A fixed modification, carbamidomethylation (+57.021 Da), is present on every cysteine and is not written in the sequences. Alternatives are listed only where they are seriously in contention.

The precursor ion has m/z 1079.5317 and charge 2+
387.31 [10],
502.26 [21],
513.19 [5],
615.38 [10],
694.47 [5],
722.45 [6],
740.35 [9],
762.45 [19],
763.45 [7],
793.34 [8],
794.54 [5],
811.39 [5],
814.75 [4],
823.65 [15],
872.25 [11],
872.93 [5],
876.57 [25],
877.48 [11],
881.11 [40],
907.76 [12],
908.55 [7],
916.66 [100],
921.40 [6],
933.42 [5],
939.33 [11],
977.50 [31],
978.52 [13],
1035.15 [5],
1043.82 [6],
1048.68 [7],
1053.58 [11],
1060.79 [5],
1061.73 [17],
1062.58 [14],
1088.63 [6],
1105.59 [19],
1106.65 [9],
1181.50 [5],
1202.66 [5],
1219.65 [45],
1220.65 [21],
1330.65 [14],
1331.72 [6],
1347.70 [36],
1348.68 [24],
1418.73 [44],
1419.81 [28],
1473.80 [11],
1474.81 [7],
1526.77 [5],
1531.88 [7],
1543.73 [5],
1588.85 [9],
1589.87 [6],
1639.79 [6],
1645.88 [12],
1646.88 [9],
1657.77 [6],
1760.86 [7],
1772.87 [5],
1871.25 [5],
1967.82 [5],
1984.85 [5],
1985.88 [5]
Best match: YYAN[Deamidated]GGLAQNQTNFLDVLR
Est. probability: 0.98
Modified residues: deamidation on N4
Molecular formula: C96H144N26O31
Cleavages seen: 15 of 18
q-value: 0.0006
Measured neutral mass: 2157.049 Da
Order not fixed by the main ion series: V17-R19
Annotation:
916.66	y17^2
1219.65	y10
1418.73	y12
881.11	y16^2
1347.70	y11
977.50	y8
1419.81	y12 M+1
876.57	y7
1348.68	y11 M+1
502.26	y4
1220.65	y10 M+1
1105.59	y9
762.45	y6
823.65	y15^2
1330.65	y11-NH3
978.52	y8 M+1
1645.88	y15
939.33	b9
877.48	y7 M+1
1053.58	b10
615.38	y5
387.31	y3
1588.85	y14
740.35	b7
1646.88	y15 M+1
1106.65	y9 M+1
793.34	b8-H2O
1760.86	y16
763.45	y6 M+1
1531.88	y13
1639.79	b15-NH3
1589.87	y14 M+1
921.40	b9-H2O
1088.63	y9-NH3
1331.72	y11-NH3 M+1
722.45	b7-H2O
1526.77	b14-NH3
811.39	b8
1181.50	b11
1202.66	y10-NH3
513.19	b4
1543.73	b14

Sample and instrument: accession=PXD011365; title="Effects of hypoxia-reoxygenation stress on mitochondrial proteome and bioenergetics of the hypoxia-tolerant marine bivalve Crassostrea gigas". Sample species: Magallana gigas. Sample details: material: gill mitochondria; extract: phosphoprotein-enriched mitochondrial proteins. Enzymatic digestion was performed using trypsin. Fragment tolerance: 0.5 m/z.